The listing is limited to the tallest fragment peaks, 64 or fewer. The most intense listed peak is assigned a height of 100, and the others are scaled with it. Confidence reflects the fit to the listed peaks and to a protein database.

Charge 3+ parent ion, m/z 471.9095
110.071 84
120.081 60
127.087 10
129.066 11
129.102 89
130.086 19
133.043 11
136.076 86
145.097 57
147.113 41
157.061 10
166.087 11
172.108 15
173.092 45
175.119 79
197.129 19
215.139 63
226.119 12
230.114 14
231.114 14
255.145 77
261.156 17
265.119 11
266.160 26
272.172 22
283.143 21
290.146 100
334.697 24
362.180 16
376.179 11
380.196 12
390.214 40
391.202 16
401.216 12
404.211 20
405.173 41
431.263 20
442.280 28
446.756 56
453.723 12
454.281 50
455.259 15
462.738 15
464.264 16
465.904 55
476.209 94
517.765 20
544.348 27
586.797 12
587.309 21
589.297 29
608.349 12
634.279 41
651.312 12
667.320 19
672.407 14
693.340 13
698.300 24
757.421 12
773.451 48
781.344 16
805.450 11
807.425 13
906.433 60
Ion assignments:
175.119	y1
290.146	y2
405.173	y3
476.209	y4
589.297	y5
906.433	y8
453.723	y8++
517.765	y9++
391.202	y10+++
380.196	b3
362.180	b3-H2O
807.425	b7-H2O
404.211	b7-H2O++
215.139	a2
465.904	prec-H2O+++
110.071	imm. H
136.076	imm. Y
Possible sequences:
1. EIHKPGYLAN(deam)DR, 99%
PTMs: deamidation on N10
Monoisotopic mass: 1412.7048 Da
Bond coverage: 8 of 11
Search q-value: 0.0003
Protein: Radixin (Rdx, P26043)
Protein positions: 140-151
Organism: Mus musculus
Order taken from the database: E1-I2, P5-Y7

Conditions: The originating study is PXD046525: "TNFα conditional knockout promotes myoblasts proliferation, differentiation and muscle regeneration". The biological material was derived from Mus musculus. Experimental condition: material: primary myoblasts; genotype: floxed control (Tnf flox); time: 2 days differentiation; extract: cytoplasmic protein fraction. Proteins were subjected to digestion with trypsin. Which instrument and fragmentation? Orbitrap Exploris 480 and HCD.